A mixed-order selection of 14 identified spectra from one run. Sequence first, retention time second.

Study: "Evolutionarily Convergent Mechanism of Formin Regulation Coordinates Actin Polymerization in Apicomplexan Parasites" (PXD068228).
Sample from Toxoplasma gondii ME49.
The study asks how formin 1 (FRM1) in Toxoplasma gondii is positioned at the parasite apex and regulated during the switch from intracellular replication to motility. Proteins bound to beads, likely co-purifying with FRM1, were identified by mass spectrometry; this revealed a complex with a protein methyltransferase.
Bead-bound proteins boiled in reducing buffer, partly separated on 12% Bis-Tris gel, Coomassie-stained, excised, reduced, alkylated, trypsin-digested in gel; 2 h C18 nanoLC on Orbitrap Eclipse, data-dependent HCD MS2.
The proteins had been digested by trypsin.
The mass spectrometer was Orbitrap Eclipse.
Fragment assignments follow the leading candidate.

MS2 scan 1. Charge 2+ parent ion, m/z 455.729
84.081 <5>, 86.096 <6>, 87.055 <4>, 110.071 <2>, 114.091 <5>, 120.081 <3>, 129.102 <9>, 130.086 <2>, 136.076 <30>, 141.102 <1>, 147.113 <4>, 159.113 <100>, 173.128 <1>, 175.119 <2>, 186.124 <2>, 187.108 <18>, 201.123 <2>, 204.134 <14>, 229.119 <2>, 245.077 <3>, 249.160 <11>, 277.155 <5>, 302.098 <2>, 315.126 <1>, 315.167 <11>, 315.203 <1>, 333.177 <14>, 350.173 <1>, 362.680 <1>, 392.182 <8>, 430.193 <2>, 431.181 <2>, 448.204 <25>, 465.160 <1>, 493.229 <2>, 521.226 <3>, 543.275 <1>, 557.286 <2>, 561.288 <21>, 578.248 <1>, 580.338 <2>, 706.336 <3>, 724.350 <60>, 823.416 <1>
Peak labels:
m/z 147.113: y1
m/z 204.134: y2
m/z 333.177: y3
m/z 448.204: y4
m/z 561.288: y5
m/z 724.350: y6
m/z 362.680: y6^2
m/z 823.416: y7
m/z 187.108: b2
m/z 350.173: b3
m/z 129.102: y1-H2O
m/z 130.086: y1-NH3
m/z 186.124: y2-H2O
m/z 315.167: y3-H2O
m/z 430.193: y4-H2O
m/z 431.181: y4-NH3
m/z 543.275: y5-H2O
m/z 706.336: y6-H2O
m/z 159.113: a2
m/z 201.123: int LD-CO
m/z 229.119: int LD
m/z 245.077: int DE
m/z 249.160: int YL-CO
m/z 277.155: int YL
m/z 302.098: int DEG
m/z 392.182: int YLD
m/z 521.226: int YLDE
m/z 84.081: immonium K-NH3
m/z 86.096: immonium L/I
m/z 136.076: immonium Y
First choice: SVYLDEGK (0.99)
tR = 21.0 min

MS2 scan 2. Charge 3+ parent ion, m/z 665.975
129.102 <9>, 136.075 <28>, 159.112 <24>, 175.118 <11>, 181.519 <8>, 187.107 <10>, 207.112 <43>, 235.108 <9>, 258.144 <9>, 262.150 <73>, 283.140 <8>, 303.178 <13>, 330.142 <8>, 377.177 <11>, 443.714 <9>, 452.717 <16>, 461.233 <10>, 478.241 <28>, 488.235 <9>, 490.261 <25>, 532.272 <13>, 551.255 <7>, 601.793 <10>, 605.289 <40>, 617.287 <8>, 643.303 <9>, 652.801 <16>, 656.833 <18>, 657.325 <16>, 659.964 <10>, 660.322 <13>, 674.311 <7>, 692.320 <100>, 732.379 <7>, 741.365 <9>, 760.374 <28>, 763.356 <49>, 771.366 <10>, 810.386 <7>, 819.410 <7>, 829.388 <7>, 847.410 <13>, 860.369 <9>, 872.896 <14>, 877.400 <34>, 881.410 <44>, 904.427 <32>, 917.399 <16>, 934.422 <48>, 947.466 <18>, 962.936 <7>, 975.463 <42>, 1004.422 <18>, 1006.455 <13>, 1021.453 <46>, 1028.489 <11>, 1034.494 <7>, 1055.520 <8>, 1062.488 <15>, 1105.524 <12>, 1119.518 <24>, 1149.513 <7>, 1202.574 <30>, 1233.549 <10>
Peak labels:
m/z 175.118: y1
m/z 262.150: y2
m/z 377.177: y3
m/z 490.261: y4
m/z 605.289: y5
m/z 692.320: y6
m/z 763.356: y7
m/z 877.400: y8
m/z 934.422: y9
m/z 1021.453: y10
m/z 1149.513: y12
m/z 881.410: y18^2
m/z 962.936: y19^2
m/z 235.108: b2
m/z 478.241: b4
m/z 760.374: b7
m/z 847.410: b8
m/z 904.427: b9
m/z 452.717: b9^2
m/z 975.463: b10
m/z 488.235: b10^2
m/z 1062.488: b11
m/z 1119.518: b12
m/z 1233.549: b13
m/z 617.287: b13^2
m/z 652.801: b14^2
m/z 674.311: y6-H2O
m/z 860.369: y8-NH3
m/z 917.399: y9-NH3
m/z 1004.422: y10-NH3
m/z 872.896: y18-NH3^2
m/z 829.388: b8-H2O
m/z 443.714: b9-H2O^2
m/z 551.255: b12-H2O^2
m/z 207.112: a2
m/z 732.379: a7
m/z 819.410: a8
m/z 947.466: a10
m/z 1034.494: a11
m/z 283.140: int PGQ
m/z 330.142: int GQSG
m/z 136.075: immonium Y
First choice: AYSRPGQSGASGNASDLDSR (0.99)
tR = 17.9 min

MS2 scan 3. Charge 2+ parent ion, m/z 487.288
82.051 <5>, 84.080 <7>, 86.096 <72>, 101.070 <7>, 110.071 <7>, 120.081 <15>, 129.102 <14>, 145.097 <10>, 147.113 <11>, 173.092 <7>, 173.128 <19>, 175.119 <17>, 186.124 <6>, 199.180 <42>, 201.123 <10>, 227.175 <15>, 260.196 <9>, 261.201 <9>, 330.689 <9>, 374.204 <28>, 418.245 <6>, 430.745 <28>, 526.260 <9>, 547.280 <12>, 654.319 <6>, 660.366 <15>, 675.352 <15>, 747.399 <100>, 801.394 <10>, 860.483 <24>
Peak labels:
m/z 175.119: y1
m/z 418.245: y3
m/z 547.280: y4
m/z 660.366: y5
m/z 330.689: y5^2
m/z 747.399: y6
m/z 374.204: y6^2
m/z 860.483: y7
m/z 430.745: y7^2
m/z 227.175: b2
m/z 199.180: a2
m/z 173.128: int LS-CO
m/z 201.123: int LS
m/z 84.080: immonium K-NH3
m/z 86.096: immonium L/I
First choice: ILSLEKDR (0.99)
tR = 20.9 min

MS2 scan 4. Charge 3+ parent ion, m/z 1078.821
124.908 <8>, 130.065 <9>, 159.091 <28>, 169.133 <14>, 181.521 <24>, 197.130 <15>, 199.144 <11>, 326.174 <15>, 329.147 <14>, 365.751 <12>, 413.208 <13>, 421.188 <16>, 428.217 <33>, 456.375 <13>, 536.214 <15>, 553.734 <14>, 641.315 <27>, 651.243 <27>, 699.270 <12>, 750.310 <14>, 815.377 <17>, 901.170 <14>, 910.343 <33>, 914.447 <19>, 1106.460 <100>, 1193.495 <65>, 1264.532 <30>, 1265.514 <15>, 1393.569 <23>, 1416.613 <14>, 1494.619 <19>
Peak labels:
m/z 421.188: y3
m/z 536.214: y4
m/z 651.243: y5
m/z 750.310: y6
m/z 910.343: y7
m/z 1106.460: y9
m/z 553.734: y9^2
m/z 1193.495: y10
m/z 1264.532: y11
m/z 1393.569: y12
m/z 1494.619: y13
m/z 199.144: b2
m/z 428.217: b4
m/z 815.377: b8
m/z 914.447: b9
m/z 169.133: int VP-CO
m/z 197.130: int VP
m/z 326.174: int PVE
m/z 329.147: int VND
m/z 641.315: int PVESID
m/z 159.091: immonium W
First choice: VVNDVAGC[Carbamidomethyl]VPVESIDWTEASPVC[Carbamidomethyl]VDDC[Carbamidomethyl]NK (0.99)
tR = 93.2 min

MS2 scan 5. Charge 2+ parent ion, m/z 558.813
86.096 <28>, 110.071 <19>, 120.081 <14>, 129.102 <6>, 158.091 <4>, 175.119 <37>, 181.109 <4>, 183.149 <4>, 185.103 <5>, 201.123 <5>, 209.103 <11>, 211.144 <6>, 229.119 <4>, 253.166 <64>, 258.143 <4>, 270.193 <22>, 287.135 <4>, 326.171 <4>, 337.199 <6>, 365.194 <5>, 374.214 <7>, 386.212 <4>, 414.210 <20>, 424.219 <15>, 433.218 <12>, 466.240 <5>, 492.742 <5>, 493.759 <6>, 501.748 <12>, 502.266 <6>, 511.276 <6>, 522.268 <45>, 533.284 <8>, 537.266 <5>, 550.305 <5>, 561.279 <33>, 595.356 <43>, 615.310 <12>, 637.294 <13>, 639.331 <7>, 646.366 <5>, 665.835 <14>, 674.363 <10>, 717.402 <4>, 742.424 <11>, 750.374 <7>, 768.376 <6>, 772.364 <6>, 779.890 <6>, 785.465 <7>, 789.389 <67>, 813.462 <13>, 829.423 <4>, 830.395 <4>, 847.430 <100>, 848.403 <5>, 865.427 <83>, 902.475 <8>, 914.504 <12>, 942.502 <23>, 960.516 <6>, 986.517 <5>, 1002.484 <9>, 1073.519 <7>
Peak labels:
m/z 175.119: y1
m/z 522.268: y4
m/z 637.294: y5
m/z 750.374: y6
m/z 847.430: y7
m/z 424.219: y7^2
m/z 502.266: y8^2
m/z 270.193: b2
m/z 595.356: b5
m/z 742.424: b6
m/z 813.462: b7
m/z 942.502: b8
m/z 158.091: y1-NH3
m/z 287.135: y2-NH3
m/z 829.423: y7-H2O
m/z 493.759: y8-NH3^2
m/z 253.166: b2-NH3
m/z 785.465: a7
m/z 914.504: a8
m/z 183.149: int PL-CO
m/z 201.123: int LD-CO
m/z 211.144: int PL
m/z 229.119: int LD
m/z 326.171: int PLD
m/z 86.096: immonium L/I
m/z 120.081: immonium F
First choice: LRPLDFAER (0.99)
Likely interfering peptide: RQEFLDLTGVAHPEQHAQR [z=4] - y3 374.214, b3 414.210, y4 511.276, b4 561.279, y5 639.331, b5 674.363, y6 768.376, b6 789.389, y7 865.427, b7 902.475, y8 1002.484, y9 1073.519
tR = 47.5 min

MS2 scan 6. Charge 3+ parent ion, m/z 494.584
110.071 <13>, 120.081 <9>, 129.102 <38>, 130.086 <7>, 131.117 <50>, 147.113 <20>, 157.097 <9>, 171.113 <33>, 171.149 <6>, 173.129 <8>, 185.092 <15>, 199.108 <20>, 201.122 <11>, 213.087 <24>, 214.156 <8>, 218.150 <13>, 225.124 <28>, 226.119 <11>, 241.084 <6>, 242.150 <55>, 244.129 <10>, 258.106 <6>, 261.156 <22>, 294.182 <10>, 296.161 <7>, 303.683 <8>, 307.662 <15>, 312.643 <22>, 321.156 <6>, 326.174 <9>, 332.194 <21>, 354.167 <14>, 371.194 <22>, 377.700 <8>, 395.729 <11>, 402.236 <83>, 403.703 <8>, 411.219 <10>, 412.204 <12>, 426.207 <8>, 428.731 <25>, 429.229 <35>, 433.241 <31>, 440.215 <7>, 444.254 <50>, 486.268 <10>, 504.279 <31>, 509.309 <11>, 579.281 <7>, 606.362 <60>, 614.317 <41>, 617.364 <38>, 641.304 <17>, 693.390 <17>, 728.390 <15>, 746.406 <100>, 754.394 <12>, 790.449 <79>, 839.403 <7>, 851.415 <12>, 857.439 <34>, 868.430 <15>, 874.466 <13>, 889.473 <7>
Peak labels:
m/z 147.113: y1
m/z 218.150: y2
m/z 402.236: y4
m/z 614.317: y6
m/z 307.662: y6^2
m/z 429.229: b3
m/z 641.304: b5
m/z 321.156: b5^2
m/z 754.394: b6
m/z 377.700: b6^2
m/z 868.430: b7
m/z 129.102: y1-H2O
m/z 130.086: y1-NH3
m/z 201.122: y2-NH3
m/z 411.219: b3-H2O
m/z 412.204: b3-NH3
m/z 312.643: b5-NH3^2
m/z 851.415: b7-NH3
m/z 426.207: b7-NH3^2
m/z 326.174: int PDL
m/z 440.215: int PDLN
m/z 110.071: immonium H
First choice: KYHPDLNPDPSAK (0.99)
Likely interfering peptide: LQELATANK [z=2] - b2 242.150, y2 261.156, y3 332.194, b3 371.194, y4 433.241, y5 504.279, y6 617.364, y7 746.406, y8 874.466
tR = 18.0 min

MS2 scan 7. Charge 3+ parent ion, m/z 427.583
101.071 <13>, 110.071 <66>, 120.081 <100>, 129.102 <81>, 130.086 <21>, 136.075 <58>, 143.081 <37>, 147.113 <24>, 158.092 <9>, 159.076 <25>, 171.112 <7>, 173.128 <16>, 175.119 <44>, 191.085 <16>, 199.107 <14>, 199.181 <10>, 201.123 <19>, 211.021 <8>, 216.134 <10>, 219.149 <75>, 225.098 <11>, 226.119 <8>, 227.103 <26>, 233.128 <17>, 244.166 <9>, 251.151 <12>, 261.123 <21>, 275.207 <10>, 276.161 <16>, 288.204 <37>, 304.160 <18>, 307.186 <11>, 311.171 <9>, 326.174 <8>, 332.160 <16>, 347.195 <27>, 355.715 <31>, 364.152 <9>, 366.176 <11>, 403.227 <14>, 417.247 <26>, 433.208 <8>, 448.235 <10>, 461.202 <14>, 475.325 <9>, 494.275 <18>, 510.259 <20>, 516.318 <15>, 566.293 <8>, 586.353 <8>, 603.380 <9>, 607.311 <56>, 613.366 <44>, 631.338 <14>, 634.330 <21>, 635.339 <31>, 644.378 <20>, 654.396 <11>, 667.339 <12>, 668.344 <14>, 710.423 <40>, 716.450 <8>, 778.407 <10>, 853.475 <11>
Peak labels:
m/z 175.119: y1
m/z 304.160: y2
m/z 417.247: y3
m/z 516.318: y4
m/z 613.366: y5
m/z 307.186: y5^2
m/z 710.423: y6
m/z 355.715: y6^2
m/z 158.092: y1-NH3
m/z 347.195: y6-NH3^2
m/z 225.098: b2-H2O
m/z 326.174: b6-NH3^2
m/z 101.071: a1
First choice: QNLSKPPVIER (0.99)
tR = 25.8 min

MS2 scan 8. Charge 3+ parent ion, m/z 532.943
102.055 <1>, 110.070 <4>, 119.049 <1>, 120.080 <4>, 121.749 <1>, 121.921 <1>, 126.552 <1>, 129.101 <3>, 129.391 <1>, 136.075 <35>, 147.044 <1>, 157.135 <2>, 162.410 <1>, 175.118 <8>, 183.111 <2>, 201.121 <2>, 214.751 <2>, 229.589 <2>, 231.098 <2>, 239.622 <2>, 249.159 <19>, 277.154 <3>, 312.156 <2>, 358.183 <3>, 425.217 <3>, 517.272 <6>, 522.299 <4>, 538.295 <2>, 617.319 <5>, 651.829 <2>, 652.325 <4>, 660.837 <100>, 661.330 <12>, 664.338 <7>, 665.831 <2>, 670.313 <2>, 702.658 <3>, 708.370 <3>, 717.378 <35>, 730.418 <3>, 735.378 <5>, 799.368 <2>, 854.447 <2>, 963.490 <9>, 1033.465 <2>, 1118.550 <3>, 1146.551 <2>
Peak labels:
m/z 175.118: y1
m/z 522.299: y4
m/z 963.490: y8
m/z 617.319: y10^2
m/z 660.837: y11^2
m/z 717.378: y12^2
m/z 277.154: b2
m/z 651.829: y11-H2O^2
m/z 652.325: y11-NH3^2
m/z 708.370: y12-H2O^2
m/z 249.159: a2
m/z 183.111: int LS-H2O
m/z 201.121: int LS
m/z 358.183: int SNR
m/z 102.055: immonium E
m/z 120.080: immonium F
m/z 136.075: immonium Y
First choice: YLSNRPSQESFLR (0.99)
tR = 40.0 min

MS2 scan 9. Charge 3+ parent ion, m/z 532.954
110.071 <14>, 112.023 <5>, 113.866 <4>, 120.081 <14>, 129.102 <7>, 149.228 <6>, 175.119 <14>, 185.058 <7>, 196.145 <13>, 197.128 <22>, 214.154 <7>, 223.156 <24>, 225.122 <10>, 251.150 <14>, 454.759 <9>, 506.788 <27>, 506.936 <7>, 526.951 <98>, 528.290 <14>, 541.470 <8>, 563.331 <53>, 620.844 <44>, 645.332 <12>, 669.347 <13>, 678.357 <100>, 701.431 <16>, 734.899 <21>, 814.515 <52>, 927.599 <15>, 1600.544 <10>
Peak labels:
m/z 175.119: y1
m/z 528.290: y4
m/z 506.788: y8^2
m/z 563.331: y9^2
m/z 620.844: y10^2
m/z 678.357: y11^2
m/z 734.899: y12^2
m/z 454.759: y7-NH3^2
m/z 669.347: y11-H2O^2
m/z 225.122: b2-NH3
m/z 214.154: a2
m/z 526.951: prec-H2O^3
First choice: QLDDLSQIRPQQR (0.99)
tR = 43.6 min

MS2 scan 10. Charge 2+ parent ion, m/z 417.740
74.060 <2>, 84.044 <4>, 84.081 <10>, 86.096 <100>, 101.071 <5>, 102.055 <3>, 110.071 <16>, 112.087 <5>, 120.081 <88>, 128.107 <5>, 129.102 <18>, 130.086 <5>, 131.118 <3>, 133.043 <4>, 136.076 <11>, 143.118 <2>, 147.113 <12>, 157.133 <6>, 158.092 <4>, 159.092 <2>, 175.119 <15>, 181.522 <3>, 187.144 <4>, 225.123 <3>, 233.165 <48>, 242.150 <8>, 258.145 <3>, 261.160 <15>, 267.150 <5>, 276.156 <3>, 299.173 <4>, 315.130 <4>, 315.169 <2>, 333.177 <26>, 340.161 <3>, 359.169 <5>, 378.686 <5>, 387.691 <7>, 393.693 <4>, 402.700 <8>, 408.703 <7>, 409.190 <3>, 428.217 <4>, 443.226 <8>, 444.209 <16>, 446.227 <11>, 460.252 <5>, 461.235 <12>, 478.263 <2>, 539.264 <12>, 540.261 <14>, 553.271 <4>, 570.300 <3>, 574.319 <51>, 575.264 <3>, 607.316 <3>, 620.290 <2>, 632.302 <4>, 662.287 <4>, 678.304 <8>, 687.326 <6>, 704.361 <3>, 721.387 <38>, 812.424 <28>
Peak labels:
m/z 147.113: y1
m/z 276.156: y2
m/z 333.177: y3
m/z 461.235: y4
m/z 574.319: y5
m/z 721.387: y6
m/z 261.160: b2
m/z 129.102: y1-H2O
m/z 130.086: y1-NH3
m/z 258.145: y2-H2O
m/z 315.169: y3-H2O
m/z 443.226: y4-H2O
m/z 444.209: y4-NH3
m/z 704.361: y6-NH3
m/z 233.165: a2
m/z 242.150: int LQ
m/z 299.173: int LQG
m/z 315.130: int QGE
m/z 428.217: int LQGE
m/z 84.044: immonium E-H2O
m/z 84.081: immonium K-NH3
m/z 86.096: immonium L/I
m/z 101.071: immonium Q
m/z 102.055: immonium E
m/z 120.081: immonium F
First choice: LFLQGEK (0.99)
tR = 33.2 min

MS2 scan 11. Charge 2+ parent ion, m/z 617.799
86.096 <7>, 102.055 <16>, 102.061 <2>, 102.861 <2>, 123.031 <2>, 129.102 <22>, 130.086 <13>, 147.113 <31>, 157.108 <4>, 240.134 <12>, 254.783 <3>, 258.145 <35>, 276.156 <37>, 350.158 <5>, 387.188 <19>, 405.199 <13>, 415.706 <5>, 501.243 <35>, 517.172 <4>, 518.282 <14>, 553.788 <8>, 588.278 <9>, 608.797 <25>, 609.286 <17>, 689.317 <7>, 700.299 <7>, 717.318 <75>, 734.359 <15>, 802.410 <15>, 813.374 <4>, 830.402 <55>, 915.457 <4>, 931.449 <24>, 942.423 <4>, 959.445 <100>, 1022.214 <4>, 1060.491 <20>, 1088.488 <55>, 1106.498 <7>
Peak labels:
m/z 147.113: y1
m/z 276.156: y2
m/z 405.199: y3
m/z 518.282: y4
m/z 734.359: y6
m/z 501.243: b5
m/z 588.278: b6
m/z 717.318: b7
m/z 830.402: b8
m/z 415.706: b8^2
m/z 959.445: b9
m/z 1088.488: b10
m/z 129.102: y1-H2O
m/z 130.086: y1-NH3
m/z 258.145: y2-H2O
m/z 387.188: y3-H2O
m/z 1060.491: y10-H2O
m/z 350.158: b7-H2O^2
m/z 813.374: b8-NH3
m/z 942.423: b9-NH3
m/z 802.410: a8
m/z 931.449: a9
m/z 608.797: prec-H2O^2
m/z 609.286: prec-NH3^2
m/z 86.096: immonium L/I
m/z 102.055: immonium E
First choice: RASADSELEEK (0.99)
tR = 12.8 min

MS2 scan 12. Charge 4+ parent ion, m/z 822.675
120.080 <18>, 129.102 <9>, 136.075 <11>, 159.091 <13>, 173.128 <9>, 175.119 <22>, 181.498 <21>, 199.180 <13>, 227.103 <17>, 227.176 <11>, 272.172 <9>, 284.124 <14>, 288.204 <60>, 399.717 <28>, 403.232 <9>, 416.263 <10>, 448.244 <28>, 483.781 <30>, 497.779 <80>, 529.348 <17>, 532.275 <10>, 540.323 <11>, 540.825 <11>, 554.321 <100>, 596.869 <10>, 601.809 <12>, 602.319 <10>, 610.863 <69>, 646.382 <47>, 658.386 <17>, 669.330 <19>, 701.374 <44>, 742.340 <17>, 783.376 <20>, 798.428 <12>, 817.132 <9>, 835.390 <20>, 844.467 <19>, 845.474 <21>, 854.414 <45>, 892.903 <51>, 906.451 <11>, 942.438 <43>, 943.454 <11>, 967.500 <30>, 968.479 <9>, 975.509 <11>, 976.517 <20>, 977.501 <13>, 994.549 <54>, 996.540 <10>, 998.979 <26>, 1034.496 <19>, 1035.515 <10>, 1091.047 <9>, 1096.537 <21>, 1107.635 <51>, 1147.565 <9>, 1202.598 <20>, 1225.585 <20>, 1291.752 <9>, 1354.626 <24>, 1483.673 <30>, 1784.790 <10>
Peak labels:
m/z 175.119: y1
m/z 288.204: y2
m/z 403.232: y3
m/z 532.275: y4
m/z 669.330: y5
m/z 783.376: y6
m/z 854.414: y7
m/z 967.500: y8
m/z 1096.537: y9
m/z 1225.585: y10
m/z 1354.626: y11
m/z 1483.673: y12
m/z 742.340: y12^2
m/z 835.390: y14^2
m/z 1784.790: y15
m/z 892.903: y15^2
m/z 942.438: y16^2
m/z 998.979: y17^2
m/z 1034.496: y18^2
m/z 1091.047: y19^2
m/z 227.176: b2
m/z 701.374: b6
m/z 798.428: b7
m/z 399.717: b7^2
m/z 448.244: b8^2
m/z 994.549: b9
m/z 497.779: b9^2
m/z 1107.635: b10
m/z 554.321: b10^2
m/z 610.863: b11^2
m/z 1291.752: b12
m/z 646.382: b12^2
m/z 199.180: a2
m/z 227.103: int EP
First choice: ILAHHEPPVILALVDSVEEEEIANHEDIR (0.90)
tR = 99.3 min

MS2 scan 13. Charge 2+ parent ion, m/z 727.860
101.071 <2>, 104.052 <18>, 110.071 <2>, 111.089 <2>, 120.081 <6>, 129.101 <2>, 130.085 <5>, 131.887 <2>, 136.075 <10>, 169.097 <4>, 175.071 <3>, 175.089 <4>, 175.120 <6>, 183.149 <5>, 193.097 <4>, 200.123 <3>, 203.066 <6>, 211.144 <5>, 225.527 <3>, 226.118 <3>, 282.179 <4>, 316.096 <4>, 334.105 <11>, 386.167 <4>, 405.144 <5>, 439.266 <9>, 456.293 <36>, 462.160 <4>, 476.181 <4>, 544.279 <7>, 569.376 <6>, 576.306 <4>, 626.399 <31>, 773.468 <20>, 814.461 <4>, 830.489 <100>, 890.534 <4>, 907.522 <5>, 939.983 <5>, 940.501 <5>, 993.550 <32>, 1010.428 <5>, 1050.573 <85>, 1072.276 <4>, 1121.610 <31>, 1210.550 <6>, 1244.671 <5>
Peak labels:
m/z 175.120: y1
m/z 456.293: y4
m/z 569.376: y5
m/z 626.399: y6
m/z 773.468: y7
m/z 830.489: y8
m/z 993.550: y9
m/z 1050.573: y10
m/z 1121.610: y11
m/z 203.066: b2
m/z 334.105: b3
m/z 405.144: b4
m/z 462.160: b5
m/z 439.266: y4-NH3
m/z 316.096: b3-H2O
m/z 175.071: a2
m/z 183.149: int LP-CO
m/z 211.144: int LP
m/z 282.179: int PLA
m/z 104.052: immonium M
m/z 120.081: immonium F
m/z 136.075: immonium Y
First choice: SDMAGYGFGLPLAR (0.99)
tR = 85.4 min

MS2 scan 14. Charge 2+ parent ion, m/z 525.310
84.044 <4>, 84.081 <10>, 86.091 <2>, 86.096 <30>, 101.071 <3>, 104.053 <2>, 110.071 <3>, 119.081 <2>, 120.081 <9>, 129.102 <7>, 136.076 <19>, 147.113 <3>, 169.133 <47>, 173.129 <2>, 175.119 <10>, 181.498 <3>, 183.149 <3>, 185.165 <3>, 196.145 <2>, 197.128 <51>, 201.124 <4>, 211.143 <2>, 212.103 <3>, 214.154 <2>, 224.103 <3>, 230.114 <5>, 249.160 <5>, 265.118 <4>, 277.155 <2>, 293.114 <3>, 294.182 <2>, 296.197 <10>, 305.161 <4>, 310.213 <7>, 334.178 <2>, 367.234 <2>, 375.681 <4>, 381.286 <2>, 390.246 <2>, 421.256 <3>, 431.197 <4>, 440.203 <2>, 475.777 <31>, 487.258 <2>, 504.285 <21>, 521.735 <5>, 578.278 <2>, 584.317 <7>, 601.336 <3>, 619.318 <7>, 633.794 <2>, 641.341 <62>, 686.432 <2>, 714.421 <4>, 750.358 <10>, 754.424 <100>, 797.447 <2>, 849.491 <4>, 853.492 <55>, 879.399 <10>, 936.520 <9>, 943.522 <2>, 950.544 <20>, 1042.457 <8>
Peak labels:
m/z 175.119: y1
m/z 421.256: y3
m/z 584.317: y4
m/z 641.341: y5
m/z 754.424: y6
m/z 853.492: y7
m/z 950.544: y8
m/z 475.777: y8^2
m/z 197.128: b2
m/z 296.197: b3
m/z 305.161: y2-NH3
m/z 169.133: a2
m/z 310.213: int PVI
m/z 334.178: int IGY
m/z 367.234: int PVIG
m/z 86.096: immonium L/I
m/z 120.081: immonium F
m/z 136.076: immonium Y
First choice: VPVIGYVFR (0.99)
tR = 80.2 min